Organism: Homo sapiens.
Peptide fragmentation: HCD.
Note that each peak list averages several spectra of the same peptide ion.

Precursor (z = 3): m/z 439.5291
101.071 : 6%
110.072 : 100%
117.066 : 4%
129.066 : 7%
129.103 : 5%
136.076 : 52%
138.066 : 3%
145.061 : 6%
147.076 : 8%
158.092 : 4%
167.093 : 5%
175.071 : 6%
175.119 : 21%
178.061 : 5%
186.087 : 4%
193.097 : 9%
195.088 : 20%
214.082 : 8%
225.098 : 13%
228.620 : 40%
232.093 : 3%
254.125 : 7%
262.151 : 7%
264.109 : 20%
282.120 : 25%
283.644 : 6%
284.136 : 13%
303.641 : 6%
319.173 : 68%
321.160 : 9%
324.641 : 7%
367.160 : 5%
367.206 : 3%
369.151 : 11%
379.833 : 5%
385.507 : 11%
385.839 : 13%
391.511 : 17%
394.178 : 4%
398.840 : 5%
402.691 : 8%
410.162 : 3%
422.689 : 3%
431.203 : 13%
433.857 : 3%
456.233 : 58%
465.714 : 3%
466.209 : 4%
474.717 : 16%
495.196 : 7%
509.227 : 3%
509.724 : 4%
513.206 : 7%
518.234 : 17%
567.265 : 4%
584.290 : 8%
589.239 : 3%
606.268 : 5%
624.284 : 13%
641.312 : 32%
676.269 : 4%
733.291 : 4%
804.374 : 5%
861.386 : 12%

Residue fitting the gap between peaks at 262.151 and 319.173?
Observed 57.022, residue mass 57.021, matched to glycine (G).

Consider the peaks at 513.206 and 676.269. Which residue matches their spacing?
The two peaks differ by 163.063; this matches tyrosine (Y), residue mass 163.063.

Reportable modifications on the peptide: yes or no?
No modification to report.

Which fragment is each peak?
175.119 (y1 +R); 262.151 (y2 +S); 319.173 (y3 +G); 456.233 (y4 +H); 228.620 (y4++); 584.290 (y5 +Q); 641.312 (y6 +G); 321.160 (y6++); 804.374 (y7 +Y); 402.691 (y7++); 431.203 (y8++ +G); 474.717 (y9++ +S); 518.234 (y10++ +S); 391.511 (y11+++ +H); 145.061 (b2 +SG); 282.120 (b3 +H); 369.151 (b4 +S); 513.206 (b6 +SG); 676.269 (b7 +Y); 733.291 (b8 +G); 158.092 (y1-NH3); 567.265 (y5-NH3); 283.644 (y5-H2O++); 284.136 (y5-NH3++); 624.284 (y6-NH3); 394.178 (y7-NH3++); 422.689 (y8-NH3++); 465.714 (y9-H2O++); 466.209 (y9-NH3++); 509.227 (y10-H2O++); 509.724 (y10-NH3++); 606.268 (y12-H2O++); 264.109 (b3-H2O); 495.196 (b6-H2O); 117.066 (a2); 254.125 (a3); 433.857 (p-NH3+++); 147.076 (internal SS-CO); 167.093 (internal GH-CO); 175.071 (internal SS); 186.087 (internal GQ); 195.088 (internal GH); 214.082 (internal SSG-H2O); 225.098 (internal HS); 232.093 (internal SSG); 101.071 (immonium Q); 110.072 (immonium H); 136.076 (immonium Y)

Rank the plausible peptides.
SGHSSGYGQHGSR
Reliability: near certain